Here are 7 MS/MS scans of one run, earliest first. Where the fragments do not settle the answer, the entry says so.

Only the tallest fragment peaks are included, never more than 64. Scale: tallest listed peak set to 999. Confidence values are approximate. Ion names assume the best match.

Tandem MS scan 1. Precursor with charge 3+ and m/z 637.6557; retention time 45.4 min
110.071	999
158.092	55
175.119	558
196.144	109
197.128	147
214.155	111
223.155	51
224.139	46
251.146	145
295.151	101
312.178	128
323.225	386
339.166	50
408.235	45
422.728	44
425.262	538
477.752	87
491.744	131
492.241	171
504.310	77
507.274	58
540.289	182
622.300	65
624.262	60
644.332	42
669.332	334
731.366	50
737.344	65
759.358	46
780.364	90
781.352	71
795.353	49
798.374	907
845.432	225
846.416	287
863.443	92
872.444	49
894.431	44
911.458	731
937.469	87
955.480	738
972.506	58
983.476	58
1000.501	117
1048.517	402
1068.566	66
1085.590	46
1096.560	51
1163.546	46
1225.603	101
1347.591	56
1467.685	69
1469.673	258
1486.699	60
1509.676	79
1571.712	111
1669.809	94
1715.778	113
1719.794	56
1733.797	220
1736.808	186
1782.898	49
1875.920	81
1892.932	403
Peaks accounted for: 175.119 y1+, 312.178 y2+, 425.262 y3+, 540.289 y4+, 669.332 y5+, 798.374 y6+, 911.458 y7+, 1048.517 y8+, 1163.546 y9+, 863.443 b5+, 1000.501 b6+, 1486.699 b10+, 158.092 y1-NH3+, 295.151 y2-NH3+, 408.235 y3-NH3+, 780.364 y6-H2O+, 781.352 y6-NH3+, 894.431 y7-NH3+, 1347.591 y11-H2O+, 845.432 b5-H2O+, 846.416 b5-NH3+, 983.476 b6-NH3+, 491.744 b6-H2O++, 492.241 b6-NH3++, 1096.560 b7-NH3+, 1225.603 b8-NH3+, 1469.673 b10-NH3+, 972.506 a6+, 110.071 H immonium
Suggested sequence: [TMTpro]-QLDSDHLEEDIHR [confident, 99%]
Modified residues: a TMTpro tag on the N-terminus
Mass error: -0.1 ppm
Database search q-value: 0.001
From protein: Neurofilament medium polypeptide (Nefm, P12839)
Protein's organism: Rattus norvegicus
Precursor neutral mass: 1909.945 Da

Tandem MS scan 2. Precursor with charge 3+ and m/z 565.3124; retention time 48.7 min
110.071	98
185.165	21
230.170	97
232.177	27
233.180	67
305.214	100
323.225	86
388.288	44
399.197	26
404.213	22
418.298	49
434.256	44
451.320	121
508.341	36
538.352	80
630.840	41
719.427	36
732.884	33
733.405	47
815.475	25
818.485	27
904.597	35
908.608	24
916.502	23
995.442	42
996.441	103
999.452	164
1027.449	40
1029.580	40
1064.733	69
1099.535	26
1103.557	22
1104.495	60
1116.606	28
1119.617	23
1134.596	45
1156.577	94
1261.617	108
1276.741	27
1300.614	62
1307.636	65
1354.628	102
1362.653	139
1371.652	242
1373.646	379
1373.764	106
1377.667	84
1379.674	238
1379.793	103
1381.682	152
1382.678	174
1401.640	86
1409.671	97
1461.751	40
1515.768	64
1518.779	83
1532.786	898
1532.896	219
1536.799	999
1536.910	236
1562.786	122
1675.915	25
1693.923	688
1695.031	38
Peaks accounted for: 451.320 y1+, 538.352 y2+, 916.502 y6+, 1029.580 y7+, 630.840 y10++, 434.256 b1+, 1156.577 b9+, 1693.923 parent+, 305.214 tag ion
Suggested sequence: [TMTpro]-EGSSIGAIDSK[TMTpro], carrying a sodium ion in place of a proton (+21.982 Da) at an undetermined site [possible, 40%]
Precursor neutral mass: 1692.915 Da

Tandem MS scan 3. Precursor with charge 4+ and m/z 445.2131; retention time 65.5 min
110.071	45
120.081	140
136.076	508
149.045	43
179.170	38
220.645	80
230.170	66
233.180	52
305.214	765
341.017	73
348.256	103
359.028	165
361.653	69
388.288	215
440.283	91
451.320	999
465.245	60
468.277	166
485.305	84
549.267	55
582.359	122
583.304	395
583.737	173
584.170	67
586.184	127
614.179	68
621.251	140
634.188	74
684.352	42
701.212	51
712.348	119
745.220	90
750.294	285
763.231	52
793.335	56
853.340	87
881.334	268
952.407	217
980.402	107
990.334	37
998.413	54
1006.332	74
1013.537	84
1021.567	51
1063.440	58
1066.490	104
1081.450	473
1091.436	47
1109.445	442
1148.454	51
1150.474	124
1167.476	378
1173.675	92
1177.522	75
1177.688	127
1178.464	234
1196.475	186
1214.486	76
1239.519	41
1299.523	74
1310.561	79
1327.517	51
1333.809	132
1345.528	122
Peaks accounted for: nothing assigned
Suggested sequence: unidentified
Precursor neutral mass: 1776.823 Da

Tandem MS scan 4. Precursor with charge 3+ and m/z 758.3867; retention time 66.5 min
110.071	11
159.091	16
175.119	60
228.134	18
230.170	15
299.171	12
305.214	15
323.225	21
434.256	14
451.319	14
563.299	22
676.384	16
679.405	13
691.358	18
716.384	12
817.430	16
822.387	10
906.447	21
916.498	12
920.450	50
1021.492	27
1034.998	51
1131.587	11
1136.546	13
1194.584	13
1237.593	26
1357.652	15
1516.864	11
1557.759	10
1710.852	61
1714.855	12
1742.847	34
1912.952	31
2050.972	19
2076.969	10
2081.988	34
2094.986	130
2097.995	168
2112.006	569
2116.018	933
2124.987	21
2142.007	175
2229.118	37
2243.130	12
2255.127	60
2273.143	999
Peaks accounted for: nothing assigned
Suggested sequence: not identified
Precursor neutral mass: 2272.138 Da

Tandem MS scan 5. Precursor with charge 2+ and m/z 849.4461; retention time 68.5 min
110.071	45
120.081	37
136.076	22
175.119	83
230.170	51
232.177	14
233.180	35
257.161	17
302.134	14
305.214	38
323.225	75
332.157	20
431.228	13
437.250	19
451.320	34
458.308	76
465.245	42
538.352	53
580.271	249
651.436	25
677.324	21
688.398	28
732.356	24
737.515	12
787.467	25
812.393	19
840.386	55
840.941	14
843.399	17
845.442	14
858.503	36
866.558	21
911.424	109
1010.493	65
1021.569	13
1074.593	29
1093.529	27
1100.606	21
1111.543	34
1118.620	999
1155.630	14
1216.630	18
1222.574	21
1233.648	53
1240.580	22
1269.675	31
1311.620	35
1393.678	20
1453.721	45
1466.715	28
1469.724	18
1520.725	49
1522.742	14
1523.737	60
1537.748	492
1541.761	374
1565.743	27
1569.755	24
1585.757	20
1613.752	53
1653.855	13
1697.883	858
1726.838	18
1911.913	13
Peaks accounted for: 175.119 y1+, 458.308 y4+, 688.398 y6+, 787.467 y7+, 858.503 y8+, 1021.569 y9+, 1118.620 y10+, 1233.648 y11+, 465.245 b1+, 580.271 b2+, 677.324 b3+, 840.386 b4+, 911.424 b5+, 1010.493 b6+, 1111.543 b7+, 1240.580 b8+, 1311.620 b9+, 257.161 y2-NH3+, 1100.606 y10-H2O+, 1216.630 y11-NH3+, 1093.529 b7-H2O+, 1222.574 b8-H2O+, 437.250 a1+, 812.393 a4+, 1697.883 parent+, 302.134 internal-TEA, 332.157 internal-PYA, 431.228 internal-PYAV, 136.076 Y immonium, 305.214 tag ion
Suggested sequence: [TMTpro]-C[Carbamidomethyl]DPYAVTEAIVR [confident, 99%]
Modified residues: a TMTpro tag on the N-terminus and carbamidomethylation on C1
Mass error: -0.1 ppm
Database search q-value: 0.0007
From protein: Glutamine synthetase (Glul, P09606)
Protein's organism: Rattus norvegicus
Precursor neutral mass: 1696.878 Da

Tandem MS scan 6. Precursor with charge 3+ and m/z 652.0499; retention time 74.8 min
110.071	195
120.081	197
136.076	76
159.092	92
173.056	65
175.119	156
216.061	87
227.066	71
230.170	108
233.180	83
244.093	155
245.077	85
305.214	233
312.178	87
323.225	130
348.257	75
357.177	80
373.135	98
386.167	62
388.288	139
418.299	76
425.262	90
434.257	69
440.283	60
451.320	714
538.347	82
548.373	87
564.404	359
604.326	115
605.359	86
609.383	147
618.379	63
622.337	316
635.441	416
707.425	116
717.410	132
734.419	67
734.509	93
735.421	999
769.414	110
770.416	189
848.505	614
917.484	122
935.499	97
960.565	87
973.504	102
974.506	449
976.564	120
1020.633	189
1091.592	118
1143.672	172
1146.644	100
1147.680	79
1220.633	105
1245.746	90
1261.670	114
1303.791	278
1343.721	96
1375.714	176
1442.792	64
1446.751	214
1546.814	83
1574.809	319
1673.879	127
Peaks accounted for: 451.320 y1+, 564.404 y2+, 635.441 y3+, 734.509 y4+, 434.257 b1+, 622.337 b3+, 735.421 b4+, 848.505 b5+, 976.564 b6+, 1091.592 b7+, 1220.633 b8+, 960.565 y6-H2O+, 604.326 b3-H2O+, 717.410 b4-H2O+, 707.425 a4+, 227.066 internal-DE-H2O, 244.093 internal-QD, 245.077 internal-DE, 357.177 internal-IQD, 373.135 internal-QDE, 305.214 tag ion
Suggested sequence: [TMTpro]-ETSLIQDEVALK[TMTpro] [confident, 99%]
Modified residues: a TMTpro tag on the N-terminus and a TMTpro tag on K12
Mass error: -0.0 ppm
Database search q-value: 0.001
From protein: Microtubule-associated protein 2 (Map2, P15146)
Protein's organism: Rattus norvegicus
Precursor neutral mass: 1953.128 Da

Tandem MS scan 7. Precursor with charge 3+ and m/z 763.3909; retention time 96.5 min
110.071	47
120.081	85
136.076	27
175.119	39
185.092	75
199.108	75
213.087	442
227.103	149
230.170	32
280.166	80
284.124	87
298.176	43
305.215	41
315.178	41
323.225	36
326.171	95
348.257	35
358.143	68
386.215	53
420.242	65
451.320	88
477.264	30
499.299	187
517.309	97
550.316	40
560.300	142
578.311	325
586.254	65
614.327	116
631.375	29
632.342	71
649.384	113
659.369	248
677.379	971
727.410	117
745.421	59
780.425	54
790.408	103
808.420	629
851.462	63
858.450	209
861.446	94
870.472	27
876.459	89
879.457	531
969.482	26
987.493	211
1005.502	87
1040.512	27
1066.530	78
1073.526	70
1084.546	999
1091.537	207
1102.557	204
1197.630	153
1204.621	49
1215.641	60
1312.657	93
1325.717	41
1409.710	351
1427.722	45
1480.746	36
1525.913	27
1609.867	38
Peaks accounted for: 175.119 y1+, 517.309 y5+, 632.342 y6+, 745.421 y7+, 876.459 y8+, 1005.502 y9+, 1102.557 y10+, 1215.641 y11+, 1427.722 y13+, 560.300 b3+, 659.369 b4+, 790.408 b5+, 861.446 b6+, 1073.526 b8+, 315.178 y3-H2O+, 386.215 y4-H2O+, 499.299 y5-H2O+, 614.327 y6-H2O+, 727.410 y7-H2O+, 858.450 y8-H2O+, 987.493 y9-H2O+, 1084.546 y10-H2O+, 1197.630 y11-H2O+, 1312.657 y12-H2O+, 1409.710 y13-H2O+, 1480.746 y14-H2O+, 631.375 a4+, 185.092 internal-PD-CO, 199.108 internal-PE-CO, 213.087 internal-PD, 227.103 internal-PE, 284.124 internal-APD, 326.171 internal-PDL, 358.143 internal-PEM, 586.254 internal-PEMLD, 305.215 tag ion
Suggested sequence: [TMTpro]-N[Ammonia-loss]GTVMAPDLPEMLDLAGTR [likely, 70%]
Precursor neutral mass: 2287.151 Da

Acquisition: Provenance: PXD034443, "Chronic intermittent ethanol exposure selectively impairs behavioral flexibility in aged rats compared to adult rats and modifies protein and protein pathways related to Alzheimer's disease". The analysed material came from Rattus norvegicus. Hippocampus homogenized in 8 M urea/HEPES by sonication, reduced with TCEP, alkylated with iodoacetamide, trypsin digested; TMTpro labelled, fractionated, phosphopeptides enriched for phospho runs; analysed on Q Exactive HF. Recorded for this sample: material: hippocampus; time: aged (70 weeks old at start); tmt mix: ethanol gavage and water gavage rats; fraction: 20. Cleaved with trypsin. Measured on Q Exactive HF.